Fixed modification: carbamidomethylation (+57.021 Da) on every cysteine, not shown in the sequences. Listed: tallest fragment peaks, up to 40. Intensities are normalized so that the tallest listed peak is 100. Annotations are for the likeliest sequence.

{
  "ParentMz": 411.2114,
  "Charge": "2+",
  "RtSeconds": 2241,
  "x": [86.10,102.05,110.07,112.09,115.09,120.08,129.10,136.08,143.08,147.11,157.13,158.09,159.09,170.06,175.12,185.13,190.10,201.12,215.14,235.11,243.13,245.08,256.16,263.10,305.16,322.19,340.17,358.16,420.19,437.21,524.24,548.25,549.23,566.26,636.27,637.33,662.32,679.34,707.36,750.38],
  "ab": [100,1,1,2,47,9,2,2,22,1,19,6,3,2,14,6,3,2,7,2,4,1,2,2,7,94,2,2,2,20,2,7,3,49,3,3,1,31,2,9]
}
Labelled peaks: 175.12 y1 +R; 322.19 y2 +F; 437.21 y3 +D; 566.26 y4 +E; 679.34 y5 +I; 340.17 y5^2; 750.38 y6 +A; 143.08 b2 +AA; 256.16 b3 +I; 158.09 y1-17; 305.16 y2-17; 420.19 y3-17; 548.25 y4-18; 549.23 y4-17; 662.32 y5-17; 115.09 a2; 157.13 int AI-28; 185.13 int AI; 215.14 int IE-28; 235.11 int DF-28; 243.13 int IE; 245.08 int ED; 263.10 int DF; 358.16 int IED; 86.10 L/I immonium; 102.05 E immonium; 112.09 R-17 immonium; 120.08 F immonium
Possible peptides:
1. AAIEDFR 99%
Mods: none; Formula: C36H56N10O12; Theoretical neutral mass: 820.4079 Da; Mass error: +0.4 ppm; Explained intensity: 95%; Taxon: Cupriavidus metallidurans; Order not fixed by the main ion series: none

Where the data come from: This one is from Cupriavidus metallidurans CH34. Sample details: medium: Tris-buffered mineral salt medium with sodium gluconate. Protein digestion was performed with trypsin. These are HCD spectra acquired on Orbitrap Exploris 480.